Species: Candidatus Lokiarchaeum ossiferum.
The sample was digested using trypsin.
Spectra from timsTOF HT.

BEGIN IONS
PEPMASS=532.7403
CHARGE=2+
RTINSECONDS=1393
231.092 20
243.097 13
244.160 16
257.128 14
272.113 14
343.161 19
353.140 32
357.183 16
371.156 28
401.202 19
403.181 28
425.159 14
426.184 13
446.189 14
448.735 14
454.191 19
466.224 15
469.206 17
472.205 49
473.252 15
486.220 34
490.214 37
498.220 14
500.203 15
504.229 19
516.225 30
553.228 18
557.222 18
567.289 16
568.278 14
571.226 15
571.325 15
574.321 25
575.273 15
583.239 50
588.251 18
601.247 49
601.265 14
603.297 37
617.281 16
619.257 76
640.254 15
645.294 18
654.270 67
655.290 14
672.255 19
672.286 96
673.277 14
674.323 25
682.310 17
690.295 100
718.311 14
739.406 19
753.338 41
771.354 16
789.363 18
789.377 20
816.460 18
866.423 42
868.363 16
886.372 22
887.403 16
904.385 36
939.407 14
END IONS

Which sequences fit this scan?
GETTTEAVDAA (99%)

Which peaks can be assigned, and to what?
y6	575.273
b5	490.214
b6	619.257
b7	690.295
b8	789.363
b9	904.385
b4-H2O	371.156
b5-H2O	472.205
b6-H2O	601.247
b7-H2O	672.286
b8-H2O	771.354
b9-H2O	886.372
internal TEAV	401.202
internal TTEA	403.181

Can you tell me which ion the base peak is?
You are looking at b7 at m/z 690.295, which corresponds to the first 7 residues (GETTTEA), charge 1+.

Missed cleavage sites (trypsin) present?
No missed sites.

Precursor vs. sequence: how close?
Theory gives m/z 532.7408; the error is then -0.8 ppm.